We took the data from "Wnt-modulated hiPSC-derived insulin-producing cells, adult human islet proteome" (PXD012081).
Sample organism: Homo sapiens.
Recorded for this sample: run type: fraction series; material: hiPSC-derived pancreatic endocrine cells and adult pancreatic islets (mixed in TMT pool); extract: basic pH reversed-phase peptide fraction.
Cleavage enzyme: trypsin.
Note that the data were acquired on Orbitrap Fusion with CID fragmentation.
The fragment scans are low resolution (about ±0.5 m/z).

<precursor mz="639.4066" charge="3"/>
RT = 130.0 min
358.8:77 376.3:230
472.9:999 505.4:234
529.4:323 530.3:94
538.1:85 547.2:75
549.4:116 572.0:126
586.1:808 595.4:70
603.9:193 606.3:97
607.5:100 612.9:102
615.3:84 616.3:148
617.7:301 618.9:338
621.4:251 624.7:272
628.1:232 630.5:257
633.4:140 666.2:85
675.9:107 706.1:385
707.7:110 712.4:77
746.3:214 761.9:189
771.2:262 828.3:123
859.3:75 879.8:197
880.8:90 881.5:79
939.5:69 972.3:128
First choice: [TMT6plex]-K[TMT6plex]ELDILLQEK[TMT6plex] (99%)
Modified residues: a TMT 6/10/11-plex tag on the N-terminus, a TMT 6/10/11-plex tag on K1 and a TMT 6/10/11-plex tag on K10
Formula: C79[13C]12H157N16[15N]3O24
Bonds covered: 7 of 9
Source protein: ATP-dependent DNA/RNA helicase DHX36 (DHX36, Q9H2U1)
Location: 951-960
Species: Homo sapiens
Observed mass: 1915.198 Da
Residues the ladder does not order: K1-E2, L3-D4
Assigned peaks: 472.9: b4++ | 586.1: b6++ | 529.4: b5++ | 771.2: b9++ | 505.4: y2 | 376.3: y1 | 746.3: y4 | 761.9: b9-H2O++ | 616.3: y3-NH3 | 633.4: y3 | 358.8: b2++